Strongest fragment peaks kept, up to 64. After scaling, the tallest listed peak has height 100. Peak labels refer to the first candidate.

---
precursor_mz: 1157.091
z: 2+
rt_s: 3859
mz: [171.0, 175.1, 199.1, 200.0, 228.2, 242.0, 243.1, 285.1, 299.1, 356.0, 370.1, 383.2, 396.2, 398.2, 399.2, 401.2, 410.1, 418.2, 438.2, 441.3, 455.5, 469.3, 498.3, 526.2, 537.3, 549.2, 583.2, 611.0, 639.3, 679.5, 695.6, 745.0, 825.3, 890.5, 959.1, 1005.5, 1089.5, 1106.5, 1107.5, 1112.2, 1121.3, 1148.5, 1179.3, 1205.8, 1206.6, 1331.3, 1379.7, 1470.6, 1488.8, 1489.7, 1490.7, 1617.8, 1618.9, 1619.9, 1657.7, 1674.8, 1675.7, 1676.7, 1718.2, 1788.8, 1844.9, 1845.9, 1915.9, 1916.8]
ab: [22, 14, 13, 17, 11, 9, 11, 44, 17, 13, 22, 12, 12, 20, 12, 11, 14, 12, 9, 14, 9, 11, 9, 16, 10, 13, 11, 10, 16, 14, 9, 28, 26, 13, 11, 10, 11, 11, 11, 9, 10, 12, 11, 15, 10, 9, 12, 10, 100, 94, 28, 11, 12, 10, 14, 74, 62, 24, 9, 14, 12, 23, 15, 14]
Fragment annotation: y1 = 175.1, y3 = 418.2, y4 = 549.2, y7 = 890.5, y8 = 1005.5, y9 = 1106.5, y13 = 1488.8, y13^2 = 745.0, y14 = 1617.8, y15 = 1674.8, y17 = 1844.9, y18 = 1915.9, b2 = 171.0, b3 = 285.1, b4 = 398.2, b5 = 469.3, b6 = 526.2, b7 = 639.3, b9 = 825.3, y3-17 = 401.2, y9-17 = 1089.5, y15-17 = 1657.7, b8-17 = 679.5, a5 = 441.3, a6 = 498.3, y13+i = 1489.7, y14+i = 1618.9, y15+i = 1675.7, y18+i = 1916.8
Possible identities: {"AVNIAGIGEPGEVTDVIEMKDR": "very high"}
Modified residues: none
Chemical formula: C98H165N27O35S
Matched intensity: 62%
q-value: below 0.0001
From protein: Titin (TTN, Q8WZ42)
Residues: 17424-17445
Order not fixed by the main ion series: A1-V2, P10-V13, V16-E18, K20-D21

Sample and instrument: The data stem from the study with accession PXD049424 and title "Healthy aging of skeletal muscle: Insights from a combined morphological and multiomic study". Organism: Homo sapiens. The digestion used trypsin. Spectra from Orbitrap Fusion Lumos, fragmentation method HCD. Expect fragment mass errors of up to 0.5 m/z.